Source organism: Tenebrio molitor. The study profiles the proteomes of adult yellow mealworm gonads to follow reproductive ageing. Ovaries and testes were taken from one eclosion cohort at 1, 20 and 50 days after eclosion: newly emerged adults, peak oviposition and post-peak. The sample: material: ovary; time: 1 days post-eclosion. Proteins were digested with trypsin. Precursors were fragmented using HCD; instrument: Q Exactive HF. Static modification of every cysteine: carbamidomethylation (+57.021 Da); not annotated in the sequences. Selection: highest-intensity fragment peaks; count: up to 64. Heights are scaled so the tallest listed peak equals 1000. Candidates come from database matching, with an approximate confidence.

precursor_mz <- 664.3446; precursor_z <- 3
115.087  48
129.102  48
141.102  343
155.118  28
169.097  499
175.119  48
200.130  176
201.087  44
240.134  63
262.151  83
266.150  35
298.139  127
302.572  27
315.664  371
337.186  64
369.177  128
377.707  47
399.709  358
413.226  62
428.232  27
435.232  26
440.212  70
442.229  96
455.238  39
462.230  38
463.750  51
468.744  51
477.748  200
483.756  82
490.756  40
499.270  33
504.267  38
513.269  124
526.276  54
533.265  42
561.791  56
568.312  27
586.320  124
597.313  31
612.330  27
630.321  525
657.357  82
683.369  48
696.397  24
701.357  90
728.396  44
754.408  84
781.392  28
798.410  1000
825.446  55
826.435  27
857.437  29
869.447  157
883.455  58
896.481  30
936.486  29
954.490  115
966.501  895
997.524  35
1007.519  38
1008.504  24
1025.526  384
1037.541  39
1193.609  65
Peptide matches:
1. KKEEAPAEAAPAPAPAAESR, probability 0.99
Mods: none
Formula: C85H139N25O30
Monoisotopic mass: 1990.0120 Da
Explained intensity: 88%
Bonds covered: 15 of 19
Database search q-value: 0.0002
Source protein: EF-hand domain-containing protein (GEV33_003189, A0A8J6HQ82)
Location: 132-151
Taxon: Tenebrio molitor
Precursor neutral mass: 1990.012 Da
Assigned peaks: b2^2 129.102; internal AP-28 141.102; internal AP 169.097; y1 175.119; internal EA 201.087; internal APA 240.134; y2 262.151; internal PAP 266.150; internal EAP 298.139; y6^2 315.664; internal APAP 337.186; internal EAPA 369.177; b7^2 377.707; y8^2 399.709; internal PAEAA 440.212; b8^2 442.229; y4 462.230; b9-18^2 468.744; b9^2 477.748; y10^2 483.756; b10-18^2 504.267; b10^2 513.269; y5 533.265; b11^2 561.791; b5-18 568.312; b5 586.320; b12^2 597.313; y6 630.321; b6 683.369; y7 701.357; b7 754.408; y8 798.410; y9 869.447; b8 883.455; b9-18 936.486; b9 954.490; y10 966.501; a10 997.524; b10-18 1007.519; b10-17 1008.504; b10 1025.526; y11 1037.541; b12 1193.609